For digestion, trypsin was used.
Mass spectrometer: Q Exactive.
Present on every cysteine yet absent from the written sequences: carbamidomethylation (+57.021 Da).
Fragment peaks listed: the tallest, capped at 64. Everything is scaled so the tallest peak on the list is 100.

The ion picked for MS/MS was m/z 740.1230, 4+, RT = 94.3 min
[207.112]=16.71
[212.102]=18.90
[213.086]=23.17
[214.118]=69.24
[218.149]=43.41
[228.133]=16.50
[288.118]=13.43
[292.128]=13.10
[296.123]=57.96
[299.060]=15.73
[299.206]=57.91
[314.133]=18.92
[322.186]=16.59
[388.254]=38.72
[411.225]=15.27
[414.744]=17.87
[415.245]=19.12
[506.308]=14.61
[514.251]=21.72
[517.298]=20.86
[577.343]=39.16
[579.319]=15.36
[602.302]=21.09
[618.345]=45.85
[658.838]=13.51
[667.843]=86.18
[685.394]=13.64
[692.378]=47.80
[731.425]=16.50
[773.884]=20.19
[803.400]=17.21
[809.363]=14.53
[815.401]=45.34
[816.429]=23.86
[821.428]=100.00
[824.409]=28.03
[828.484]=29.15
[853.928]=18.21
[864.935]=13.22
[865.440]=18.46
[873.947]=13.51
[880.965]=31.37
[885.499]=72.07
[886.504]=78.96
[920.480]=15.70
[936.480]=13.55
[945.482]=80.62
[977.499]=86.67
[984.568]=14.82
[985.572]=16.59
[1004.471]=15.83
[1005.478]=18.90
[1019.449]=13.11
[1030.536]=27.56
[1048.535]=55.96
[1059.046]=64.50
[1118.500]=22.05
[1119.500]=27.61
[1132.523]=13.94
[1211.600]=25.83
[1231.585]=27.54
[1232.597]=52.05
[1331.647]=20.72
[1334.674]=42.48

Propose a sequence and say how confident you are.
RVWHLEPSLTDPDTVYAGVEDAALFR, confident, 99%

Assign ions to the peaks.
228.133,internal AGV
292.128,internal YAG
296.123,internal EPS-H2O
314.133,internal EPS
322.186,y2
411.225,b6++
506.308,y4
514.251,internal PSLTD
577.343,y5
579.319,b4
658.838,b11-H2O++
667.843,b11++
692.378,y6
773.884,b13++
803.400,y7-H2O
815.401,b14-H2O++
821.428,b6
824.409,b14++
864.935,b15-H2O++
865.440,b15-NH3++
873.947,b15++
920.480,y8
977.499,y9
1030.536,y10-H2O
1048.535,y10
1211.600,y11
1334.674,b11
Probable second peptide in the scan: VGGIEEFDRDLVGPLTEGLAK (3+), giving b3 214.118, y2 218.149, y4 388.254, y5 517.298, y6 618.345, y7 731.425, y8 828.484, y9 885.499, y10 984.568, b10 1118.500, b11 1231.585